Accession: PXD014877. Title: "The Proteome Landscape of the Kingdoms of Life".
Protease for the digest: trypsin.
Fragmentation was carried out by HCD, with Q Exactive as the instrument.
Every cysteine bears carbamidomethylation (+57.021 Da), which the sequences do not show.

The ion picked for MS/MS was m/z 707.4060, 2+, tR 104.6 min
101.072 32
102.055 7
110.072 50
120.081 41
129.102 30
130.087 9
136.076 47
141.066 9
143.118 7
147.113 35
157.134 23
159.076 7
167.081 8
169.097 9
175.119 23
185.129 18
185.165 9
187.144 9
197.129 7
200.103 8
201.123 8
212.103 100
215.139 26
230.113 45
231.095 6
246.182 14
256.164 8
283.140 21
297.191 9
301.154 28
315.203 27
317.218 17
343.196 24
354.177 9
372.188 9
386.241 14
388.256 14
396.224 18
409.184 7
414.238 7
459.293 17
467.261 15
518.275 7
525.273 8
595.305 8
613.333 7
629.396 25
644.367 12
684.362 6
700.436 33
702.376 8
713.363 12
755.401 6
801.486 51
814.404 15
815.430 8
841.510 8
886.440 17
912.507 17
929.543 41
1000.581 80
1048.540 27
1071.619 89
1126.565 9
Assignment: GTAIAAQTAGIAAAVK, almost certain
Molecular formula: C61H108N18O20 | Calculated mass: 1412.7987 Da | Mass error: -0.9 ppm | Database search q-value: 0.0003 | Observed mass: 1412.797 Da
Identified fragments:
101.07  imm. Q
129.10  y1-H2O
130.09  y1-NH3
141.07  b2-H2O
147.11  y1
157.13  internal-AI-CO
159.08  b2
185.13  internal-AI
200.10  internal-AQ
212.10  b3-H2O
230.11  b3
246.18  y2
256.16  internal-AIA
283.14  internal-AQT-H2O
301.15  internal-AQT
315.20  a4
317.22  y3
343.20  b4
372.19  internal-AAQT
386.24  a5
388.26  y4
396.22  b5-H2O
414.24  b5
459.29  y5
467.26  b6-H2O
613.33  b7
629.40  y7
700.44  y8
801.49  y9
912.51  y10-NH3
929.54  y10
1000.58  y11
1071.62  y12